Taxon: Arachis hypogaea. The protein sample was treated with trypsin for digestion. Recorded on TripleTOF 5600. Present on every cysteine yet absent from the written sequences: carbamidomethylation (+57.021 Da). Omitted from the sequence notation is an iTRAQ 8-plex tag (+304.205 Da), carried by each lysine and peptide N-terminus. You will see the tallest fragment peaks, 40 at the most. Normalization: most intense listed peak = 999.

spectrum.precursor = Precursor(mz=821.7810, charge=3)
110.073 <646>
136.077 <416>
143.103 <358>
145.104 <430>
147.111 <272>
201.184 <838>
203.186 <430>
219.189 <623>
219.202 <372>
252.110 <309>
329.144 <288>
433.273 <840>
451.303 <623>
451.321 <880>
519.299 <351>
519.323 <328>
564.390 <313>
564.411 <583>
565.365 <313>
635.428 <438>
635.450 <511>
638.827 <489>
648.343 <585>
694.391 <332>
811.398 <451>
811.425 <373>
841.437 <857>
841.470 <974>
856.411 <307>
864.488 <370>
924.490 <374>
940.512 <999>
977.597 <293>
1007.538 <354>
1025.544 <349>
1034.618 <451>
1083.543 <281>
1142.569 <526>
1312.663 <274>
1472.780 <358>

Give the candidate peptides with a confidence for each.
{"QFGGFVSDSTVGAEAAALK": "99%"}

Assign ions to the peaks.
451.32 = y1; 564.41 = y2; 635.43 = y3; 977.60 = y7; 1034.62 = y8; 433.27 = b1; 694.39 = b4; 841.44 = b5; 940.51 = b6; 1142.57 = b8; 1007.54 = y18-NH3++; 1312.66 = b10-H2O; 329.14 = int GAEA

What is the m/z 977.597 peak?
Ion: y7. m/z: 977.597. Corresponds to the last 7 residues (AEAAALK), charge 1+.

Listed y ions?
y1, y2, y3, y7 and y8.